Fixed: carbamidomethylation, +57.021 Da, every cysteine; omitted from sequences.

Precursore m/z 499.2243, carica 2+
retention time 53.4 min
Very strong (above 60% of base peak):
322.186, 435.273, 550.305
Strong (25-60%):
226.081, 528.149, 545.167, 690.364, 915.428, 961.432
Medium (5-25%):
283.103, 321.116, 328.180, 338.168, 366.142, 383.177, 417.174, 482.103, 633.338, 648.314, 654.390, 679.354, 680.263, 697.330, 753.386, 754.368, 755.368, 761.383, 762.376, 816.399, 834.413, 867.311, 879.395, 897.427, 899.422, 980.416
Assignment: ENGM(ox)DIFR
How sure: 0.99
Mods: oxidation on M4
Calculated monoisotopic mass: 996.4335 Da
Precursor mass error: +0.6 ppm
Cleavages seen: 5 of 7
Measured neutral mass: 996.434 Da
Peaks accounted for: 226.081 b2-18; 283.103 b3-18; 322.186 y2; 435.273 y3; 545.167 b5-18; 550.305 y4; 633.338 y5-64; 697.330 y5; 754.368 y6

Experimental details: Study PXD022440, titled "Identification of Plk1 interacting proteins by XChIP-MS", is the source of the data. The sample was obtained from Xenopus laevis. The sample: material: chromatin immunoprecipitate from sperm nuclei replicated in egg extract; extract: formaldehyde cross-linked chromatin immunoprecipitation, in-gel tryptic digest. The peptides result from digestion with trypsin. The peptides were measured on TripleTOF 4600.